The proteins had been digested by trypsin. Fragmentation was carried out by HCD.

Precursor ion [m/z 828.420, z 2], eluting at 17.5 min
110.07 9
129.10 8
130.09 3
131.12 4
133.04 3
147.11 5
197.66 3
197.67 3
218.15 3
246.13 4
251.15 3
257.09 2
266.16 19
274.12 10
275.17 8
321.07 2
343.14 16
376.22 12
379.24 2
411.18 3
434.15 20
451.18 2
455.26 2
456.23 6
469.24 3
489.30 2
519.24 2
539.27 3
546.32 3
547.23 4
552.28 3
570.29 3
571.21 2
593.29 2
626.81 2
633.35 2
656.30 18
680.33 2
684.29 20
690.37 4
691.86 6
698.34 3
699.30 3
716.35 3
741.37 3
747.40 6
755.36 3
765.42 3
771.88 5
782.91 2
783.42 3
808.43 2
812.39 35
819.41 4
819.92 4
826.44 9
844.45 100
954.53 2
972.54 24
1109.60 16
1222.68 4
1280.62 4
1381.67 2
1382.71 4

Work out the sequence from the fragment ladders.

At charge 2+, a precursor m/z of 828.420 gives a neutral mass of 1654.825 Da.

y fragments, read from the C-terminus, starting with one water and one proton (19.018):
y1 147.11: +128.09 = K
y2 218.15: +71.04 = A
y3 275.17: +57.02 = G
y4 376.22: +101.05 = T
y5 489.30: +113.08 = L/I
y6 546.32: +57.02 = G
y7 633.35: +87.03 = S
y8 690.37: +57.02 = G
y9 747.40: +57.03 = G
y10 844.45: +97.05 = P
y11 972.54: +128.09 = K
y12 1109.60: +137.06 = H
y13 1222.68: +113.08 = L/I
y14 1382.71: +160.03 = C(+57.02)
From the final y ion to the whole peptide (MH+): 273.12 = perhaps C(+57.02) + L/I, or S + W (order unknown)

Beginning at a proton (1.007), read the b ions from the N-terminus:
b2 274.12: +273.11 = perhaps C(+57.02) + L/I, or S + W (order unknown)
b3 434.15: +160.03 = C(+57.02)
b4 547.23: +113.08 = L/I
b5 684.29: +137.06 = H
b6 812.39: +128.10 = K
b 1280.62: +468.23 = a gap that this step does not resolve
b 1381.67: +101.05 = T
Whole peptide (MH+, less water) minus the last b ion: 256.15 = perhaps K + Q (order unknown)

These singly charged ions give only part of the sequence: [273.11]C[+57.0215]LHKPGGSGLTGAK. Leu and Ile weigh the same, so both are written L.

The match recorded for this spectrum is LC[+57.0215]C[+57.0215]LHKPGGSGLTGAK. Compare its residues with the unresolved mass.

Gap 273.11 -> LC[+57.0215] (273.115)
Calculated mass 1654.828 Da; observed 1654.825 Da.

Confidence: very strong
Peak labels: 844.45 = y10; 812.39 = b6; 972.54 = y11; 684.29 = b5; 434.15 = b3; 266.16 = internal-HK; 656.30 = a5; 1109.60 = y12; 376.22 = y4; 274.12 = b2; 826.44 = y10-H2O; 110.07 = H immonium; 275.17 = y3; 129.10 = y1-H2O; 747.40 = y9; 691.86 = y14 2+; 147.11 = y1; 771.88 = y15 2+; 547.23 = b4; 819.92 = precursor-H2O 2+ isotope; 1222.68 = y13; 246.13 = a2; 1382.71 = y14; 1280.62 = b12; 819.41 = precursor-H2O 2+; 690.37 = y8; 251.15 = internal-LH; 411.18 = internal-C[+57.0215]LH; 218.15 = y2; 546.32 = y6; 755.36 = b15 2+; 130.09 = y1-NH3; 539.27 = internal-C[+57.0215]LHK; 133.04 = C(cam) immonium; 469.24 = internal-PGGSGL; 519.24 = a4; 571.21 = internal-C[+57.0215]C[+57.0215]LH; 633.35 = y7; 954.53 = y11-H2O; 1381.67 = b13; 379.24 = internal-LHK; 489.30 = y5; 321.07 = internal-C[+57.0215]C[+57.0215]